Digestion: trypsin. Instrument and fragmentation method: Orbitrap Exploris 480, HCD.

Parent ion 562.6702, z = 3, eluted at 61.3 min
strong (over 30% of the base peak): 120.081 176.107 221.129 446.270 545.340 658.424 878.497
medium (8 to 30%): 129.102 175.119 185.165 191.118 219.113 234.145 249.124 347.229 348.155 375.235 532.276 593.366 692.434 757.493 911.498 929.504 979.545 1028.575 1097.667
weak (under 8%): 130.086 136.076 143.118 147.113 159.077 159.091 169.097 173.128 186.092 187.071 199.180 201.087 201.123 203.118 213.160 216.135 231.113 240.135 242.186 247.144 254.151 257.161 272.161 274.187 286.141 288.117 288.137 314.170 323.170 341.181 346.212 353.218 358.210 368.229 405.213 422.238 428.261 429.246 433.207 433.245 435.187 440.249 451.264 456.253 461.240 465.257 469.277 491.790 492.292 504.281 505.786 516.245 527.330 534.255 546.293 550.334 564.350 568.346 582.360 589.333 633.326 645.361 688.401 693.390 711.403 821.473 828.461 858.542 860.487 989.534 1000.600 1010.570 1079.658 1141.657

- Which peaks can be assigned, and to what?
  175.119 [y1 +R]; 274.187 [y2 +V]; 375.235 [y3 +T]; 446.270 [y4 +A]; 545.340 [y5 +V]; 658.424 [y6 +I]; 757.493 [y7 +V]; 858.542 [y8 +T]; 1097.667 [y11 +PAA]; 219.113 [b2 +FA]; 348.155 [b3 +E]; 461.240 [b4 +L]; 589.333 [b5 +K]; 828.461 [b8 +PAA]; 929.504 [b9 +T]; 465.257 [b9(2+)]; 1028.575 [b10 +V]; 1141.657 [b11 +I]; 257.161 [y2-NH3]; 358.210 [y3-NH3]; 428.261 [y4-H2O]; 429.246 [y4-NH3]; 527.330 [y5-H2O]; 492.292 [y10-NH3(2+)]; 1079.658 [y11-H2O]; 911.498 [b9-H2O]; 456.253 [b9-H2O(2+)]; 1010.570 [b10-H2O]; 505.786 [b10-H2O(2+)]; 191.118 [a2]; 433.245 [a4]; 169.097 [PA internal]; 173.128 [TV-CO internal]; 185.165 [VI-CO internal]; 201.087 [AE internal]; 201.123 [TV internal]; 213.160 [VI internal]; 240.135 [PAA internal]; 242.186 [LK internal]; 254.151 [ATV-H2O internal]; 272.161 [ATV internal]; 314.170 [AEL internal]; 341.181 [PAAT internal]; 368.229 [KPAA internal]; 440.249 [PAATV internal]; 120.081 [imm(F)]

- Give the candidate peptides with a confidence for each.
  1) FAELKPAATVIVATVR (confidence 99%)

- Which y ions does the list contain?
  y1, y2, y3, y4, y5, y6, y7, y8 and y11.

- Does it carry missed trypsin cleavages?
  Zero.

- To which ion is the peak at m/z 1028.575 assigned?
  The ion at m/z 1028.575 is b10, corresponding to the first 10 residues (FAELKPAATV), charge 1+.

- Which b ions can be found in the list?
  b2, b3, b4, b5, b8, b9, b10 and b11.